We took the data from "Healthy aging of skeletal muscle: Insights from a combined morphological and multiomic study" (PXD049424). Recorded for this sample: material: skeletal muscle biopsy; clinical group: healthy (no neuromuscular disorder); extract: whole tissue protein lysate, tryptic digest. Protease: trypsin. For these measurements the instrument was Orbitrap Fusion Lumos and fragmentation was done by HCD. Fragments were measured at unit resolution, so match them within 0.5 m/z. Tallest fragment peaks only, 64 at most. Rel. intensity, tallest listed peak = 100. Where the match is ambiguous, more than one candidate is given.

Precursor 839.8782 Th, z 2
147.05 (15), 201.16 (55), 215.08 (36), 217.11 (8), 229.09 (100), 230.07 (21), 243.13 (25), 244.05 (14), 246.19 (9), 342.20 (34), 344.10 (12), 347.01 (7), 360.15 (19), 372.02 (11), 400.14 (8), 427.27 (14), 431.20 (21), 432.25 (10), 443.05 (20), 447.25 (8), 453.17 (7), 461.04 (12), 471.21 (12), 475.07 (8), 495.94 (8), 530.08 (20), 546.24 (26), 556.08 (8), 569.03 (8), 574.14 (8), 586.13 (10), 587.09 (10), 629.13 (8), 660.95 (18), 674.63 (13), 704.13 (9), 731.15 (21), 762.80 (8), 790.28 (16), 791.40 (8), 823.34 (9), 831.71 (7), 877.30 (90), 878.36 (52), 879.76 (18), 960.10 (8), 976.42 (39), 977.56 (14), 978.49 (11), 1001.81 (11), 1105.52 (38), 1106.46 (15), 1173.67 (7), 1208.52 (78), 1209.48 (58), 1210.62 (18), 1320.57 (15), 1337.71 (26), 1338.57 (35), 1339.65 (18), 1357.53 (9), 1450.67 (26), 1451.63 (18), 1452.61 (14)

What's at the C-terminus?
Lysine, written K.

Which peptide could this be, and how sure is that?
VELECEVSEDDANVK 0.99

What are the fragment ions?
| m/z | ion |
|---|---|
| 229.09 | b2 |
| 877.30 | y8 |
| 1208.52 | y11 |
| 1209.48 | y11 isotope |
| 201.16 | a2 |
| 878.36 | y8 isotope |
| 976.42 | y9 |
| 1105.52 | y10 |
| 342.20 | b3 |
| 546.24 | y5 |
| 1450.67 | y13 |
| 431.20 | y4 |
| 360.15 | y3 |
| 1451.63 | y13 isotope |
| 790.28 | y7 |
| 147.05 | y1 |
| 1320.57 | y12-NH3 |
| 1106.46 | y10 isotope |
| 977.56 | y9 isotope |
| 471.21 | b4 |
| 246.19 | y2 |
| 791.40 | y7 isotope |
| 574.14 | b5 |
| 453.17 | b4-H2O |

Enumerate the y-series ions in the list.
y1, y2, y3, y4, y5, y7, y8, y9, y10, y11 and y13.

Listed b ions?
b2, b3, b4 and b5.

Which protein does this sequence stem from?
Myosin-binding protein C, slow-type (MYBPC1, Q00872), residues 359 to 373.